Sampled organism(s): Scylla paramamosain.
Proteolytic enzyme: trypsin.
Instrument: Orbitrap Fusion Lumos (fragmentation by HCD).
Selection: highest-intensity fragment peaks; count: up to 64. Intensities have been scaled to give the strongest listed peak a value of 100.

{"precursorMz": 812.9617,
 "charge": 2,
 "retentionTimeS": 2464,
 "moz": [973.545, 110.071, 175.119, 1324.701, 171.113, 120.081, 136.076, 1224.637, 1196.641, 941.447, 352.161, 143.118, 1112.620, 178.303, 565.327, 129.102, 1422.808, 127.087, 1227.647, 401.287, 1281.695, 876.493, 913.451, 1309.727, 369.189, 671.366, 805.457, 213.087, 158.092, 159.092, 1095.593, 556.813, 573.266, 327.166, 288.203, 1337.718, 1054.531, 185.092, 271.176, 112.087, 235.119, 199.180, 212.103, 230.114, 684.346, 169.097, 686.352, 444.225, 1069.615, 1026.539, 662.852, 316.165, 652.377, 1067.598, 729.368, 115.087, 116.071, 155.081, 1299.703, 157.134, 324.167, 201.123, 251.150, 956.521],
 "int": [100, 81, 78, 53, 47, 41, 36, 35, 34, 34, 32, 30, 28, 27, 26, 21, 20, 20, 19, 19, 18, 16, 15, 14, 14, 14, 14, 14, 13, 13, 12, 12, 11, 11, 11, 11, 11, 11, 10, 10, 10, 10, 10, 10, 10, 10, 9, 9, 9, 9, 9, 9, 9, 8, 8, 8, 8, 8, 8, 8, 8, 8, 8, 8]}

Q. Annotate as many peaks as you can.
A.
m/z 175.119: y1 +R
m/z 288.203: y2 +I
m/z 401.287: y3 +L
m/z 805.457: y6 +FQE
m/z 876.493: y7 +A
m/z 973.545: y8 +P
m/z 565.327: y9 2+ +R
m/z 671.366: y11 2+ +PD
m/z 171.113: b2 +VA
m/z 652.377: b6
m/z 1095.593: b10
m/z 1224.637: b11 +E
m/z 1337.718: b12 +L
m/z 158.092: y1-NH3
m/z 271.176: y2-NH3
m/z 956.521: y8-NH3
m/z 1112.620: y9-NH3
m/z 556.813: y9-NH3 2+
m/z 1227.647: y10-NH3
m/z 1324.701: y11-NH3
m/z 662.852: y11-NH3 2+
m/z 143.118: a2
m/z 1067.598: a10
m/z 1196.641: a11
m/z 1309.727: a12
m/z 169.097: PA internal
m/z 185.092: PD-CO internal
m/z 213.087: PD internal
m/z 316.165: PAF internal
m/z 369.189: PDR internal
m/z 444.225: PAFQ internal
m/z 573.266: PAFQE internal
m/z 684.346: PDRPAF internal
m/z 686.352: PAFQEL internal
m/z 112.087: immonium R-NH3
m/z 120.081: immonium F

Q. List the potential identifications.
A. VAIPDRPAFQELIR
How sure: 99%

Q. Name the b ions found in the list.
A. b2, b6, b10, b11 and b12.

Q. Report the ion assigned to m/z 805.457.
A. The m/z 805.457 peak is y6, meaning the last 6 residues (FQELIR), charge 1+.